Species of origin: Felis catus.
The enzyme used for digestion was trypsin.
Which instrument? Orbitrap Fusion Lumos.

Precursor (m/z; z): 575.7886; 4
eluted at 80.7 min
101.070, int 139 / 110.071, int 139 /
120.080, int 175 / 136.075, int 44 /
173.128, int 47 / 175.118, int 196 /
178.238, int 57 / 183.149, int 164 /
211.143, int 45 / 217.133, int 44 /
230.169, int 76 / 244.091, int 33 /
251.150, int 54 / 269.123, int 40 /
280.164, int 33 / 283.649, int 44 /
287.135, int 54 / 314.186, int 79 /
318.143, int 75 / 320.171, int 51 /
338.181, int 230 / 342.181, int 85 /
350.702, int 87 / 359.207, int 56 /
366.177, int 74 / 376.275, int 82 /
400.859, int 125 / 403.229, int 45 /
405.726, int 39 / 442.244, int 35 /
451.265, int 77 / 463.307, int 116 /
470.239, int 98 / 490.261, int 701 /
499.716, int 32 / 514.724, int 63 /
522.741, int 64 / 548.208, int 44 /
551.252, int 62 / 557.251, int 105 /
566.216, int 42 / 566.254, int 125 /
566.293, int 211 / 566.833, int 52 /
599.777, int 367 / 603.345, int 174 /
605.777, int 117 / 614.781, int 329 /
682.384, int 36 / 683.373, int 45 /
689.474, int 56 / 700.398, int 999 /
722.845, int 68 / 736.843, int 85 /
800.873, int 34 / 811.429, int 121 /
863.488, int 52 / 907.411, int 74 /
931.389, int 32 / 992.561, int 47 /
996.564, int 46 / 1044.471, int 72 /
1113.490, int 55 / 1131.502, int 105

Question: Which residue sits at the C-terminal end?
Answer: Residue: arginine (R).

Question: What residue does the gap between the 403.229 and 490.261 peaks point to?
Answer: With a residue mass of 87.032, serine (S) matches the gap of 87.032.

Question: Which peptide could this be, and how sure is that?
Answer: SLHLDPEDHSPPFQPISVER, near certain

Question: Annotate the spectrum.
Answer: immonium Q (101.070), immonium H (110.071), immonium F (120.080), a2 (173.128), y1 (175.118), internal-PI-CO (183.149), internal-PI (211.143), b4-H2O(2+) (217.133), internal-LH (251.150), b5(2+) (283.649), y2-NH3 (287.135), b3-H2O (320.171), b3 (338.181), internal-PPF (342.181), y6(2+) (350.702), internal-HLD (366.177), y3 (403.229), y7-H2O(2+) (405.726), b4 (451.265), internal-PPFQ (470.239), y4 (490.261), b9(2+) (522.741), b10-H2O(2+) (557.251), internal-PEDHS (566.216), b10(2+) (566.254), b5 (566.293), y5 (603.345), b11-H2O(2+) (605.777), b11(2+) (614.781), y6-H2O (682.384), y6-NH3 (683.373), y6 (700.398), b13(2+) (736.843), b14(2+) (800.873), y7-NH3 (811.429), b8 (907.411), b9 (1044.471), b10-H2O (1113.490), b10 (1131.502)